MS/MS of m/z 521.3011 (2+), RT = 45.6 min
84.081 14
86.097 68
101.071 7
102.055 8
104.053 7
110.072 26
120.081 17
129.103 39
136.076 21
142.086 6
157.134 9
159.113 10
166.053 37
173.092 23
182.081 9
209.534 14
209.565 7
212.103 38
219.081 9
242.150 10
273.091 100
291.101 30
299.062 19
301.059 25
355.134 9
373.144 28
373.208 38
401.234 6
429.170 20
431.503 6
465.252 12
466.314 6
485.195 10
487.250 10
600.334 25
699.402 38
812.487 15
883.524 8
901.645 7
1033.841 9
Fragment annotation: y3 (373.208), y4 (487.250), y5 (600.334), y6 (699.402), y7 (812.487), y8 (883.524), y1-H2O (129.103), b3-H2O (212.103), Imm-K-NH3 (84.081), Imm-L/I (86.097), Imm-E (102.055)
Peptide: GTAIVINPEK
Certainty: 99%
Other possibilities: none close
Modified residues: none; Theoretical neutral mass: 1040.5866 Da; Bond coverage: 6 of 9; Protein: Cullin-4A (CUL4A, Q13619); Location: 348-357; Protein's organism: Homo sapiens

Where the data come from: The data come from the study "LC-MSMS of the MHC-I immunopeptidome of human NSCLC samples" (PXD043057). The sample under study is from Homo sapiens. Conditions of this sample: material: lung tumor tissue; clinical group: non-small cell lung carcinoma; extract: MHC class I immunoprecipitation (W6/32), eluted peptides. Digestion enzyme: none used. Acquisition was done on orbitrap.